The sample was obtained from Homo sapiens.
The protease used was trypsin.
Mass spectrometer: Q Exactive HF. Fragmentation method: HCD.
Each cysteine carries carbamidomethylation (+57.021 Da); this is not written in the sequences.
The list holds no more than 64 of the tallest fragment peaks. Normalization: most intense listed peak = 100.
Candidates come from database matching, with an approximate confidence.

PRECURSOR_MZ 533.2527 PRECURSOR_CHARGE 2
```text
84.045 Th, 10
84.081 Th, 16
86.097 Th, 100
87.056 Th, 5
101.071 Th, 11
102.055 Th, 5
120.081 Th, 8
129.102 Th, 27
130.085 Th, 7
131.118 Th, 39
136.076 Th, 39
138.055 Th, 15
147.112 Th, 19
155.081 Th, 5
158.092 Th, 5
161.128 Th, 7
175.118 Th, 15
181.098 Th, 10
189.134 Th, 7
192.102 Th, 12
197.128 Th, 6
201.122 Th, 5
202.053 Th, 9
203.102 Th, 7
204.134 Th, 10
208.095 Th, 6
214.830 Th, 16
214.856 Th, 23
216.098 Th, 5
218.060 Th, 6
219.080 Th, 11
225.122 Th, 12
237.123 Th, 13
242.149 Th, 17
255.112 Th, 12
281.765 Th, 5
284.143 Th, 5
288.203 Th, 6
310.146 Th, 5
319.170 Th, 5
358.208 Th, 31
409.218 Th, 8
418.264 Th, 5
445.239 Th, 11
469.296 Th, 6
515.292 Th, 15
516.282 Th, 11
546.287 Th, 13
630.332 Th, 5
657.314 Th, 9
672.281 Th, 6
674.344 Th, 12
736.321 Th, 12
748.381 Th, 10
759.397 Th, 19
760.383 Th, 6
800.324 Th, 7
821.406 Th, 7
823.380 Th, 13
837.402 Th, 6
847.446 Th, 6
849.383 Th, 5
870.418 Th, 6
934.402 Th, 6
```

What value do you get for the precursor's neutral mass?
In daltons, 1064.491, from (m/z − 1.00728) × 2.

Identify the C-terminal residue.
Lysine, K.

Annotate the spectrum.
  147.112 y1
  204.134 y2
  358.208 y4
  445.239 y5
  546.287 y6
  674.344 y7
  821.406 y8
  129.102 y1-H2O
  130.085 y1-NH3
  657.314 y7-NH3
  181.098 b2-CH4SO
  84.045 imm Q-NH3
  84.081 imm K-NH3
  101.071 imm Q
  120.081 imm F

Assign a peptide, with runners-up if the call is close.
M(ox)PFQTSPGGK
Assignment confidence: 99%

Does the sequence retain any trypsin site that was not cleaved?
Zero.